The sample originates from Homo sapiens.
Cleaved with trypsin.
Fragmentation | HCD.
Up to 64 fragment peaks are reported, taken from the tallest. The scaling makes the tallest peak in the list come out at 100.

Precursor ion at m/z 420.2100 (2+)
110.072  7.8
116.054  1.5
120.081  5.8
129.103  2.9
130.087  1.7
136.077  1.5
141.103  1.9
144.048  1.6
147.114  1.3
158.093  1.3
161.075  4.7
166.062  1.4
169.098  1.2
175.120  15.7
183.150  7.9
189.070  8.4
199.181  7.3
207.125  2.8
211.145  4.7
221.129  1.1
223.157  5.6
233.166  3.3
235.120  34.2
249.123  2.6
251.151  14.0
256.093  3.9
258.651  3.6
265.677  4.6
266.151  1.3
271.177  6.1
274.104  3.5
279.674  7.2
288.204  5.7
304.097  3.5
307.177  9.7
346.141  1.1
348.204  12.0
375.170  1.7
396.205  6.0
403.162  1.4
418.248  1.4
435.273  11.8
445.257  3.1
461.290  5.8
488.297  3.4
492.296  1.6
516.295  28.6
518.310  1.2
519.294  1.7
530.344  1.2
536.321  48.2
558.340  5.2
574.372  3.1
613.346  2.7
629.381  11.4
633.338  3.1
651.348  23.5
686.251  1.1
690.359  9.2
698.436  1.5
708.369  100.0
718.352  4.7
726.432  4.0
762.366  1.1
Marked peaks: {"y6": 708.369, "y4": 536.321, "y5": 651.348, "y1": 175.120, "y3": 435.273, "y6-H2O": 690.359, "b2": 189.070, "y2-NH3": 271.177, "Imm-F": 120.081, "y2": 288.204, "a2": 161.075, "internal GDT-H2O": 256.093, "b3": 304.097, "internal GDT": 274.104, "y5-H2O": 633.338, "internal TF": 249.123, "y4-NH3": 519.294, "y3-NH3": 418.248, "y1-NH3": 158.093, "y4-H2O": 518.310, "internal TF-CO": 221.129}
Hits: {"MGDTFIR": 0.99}
Mods: none
Chemical formula: C36H58N10O11S
Precursor error: +5.6 ppm
Bond coverage: 6 of 6
Measured neutral mass: 838.405 Da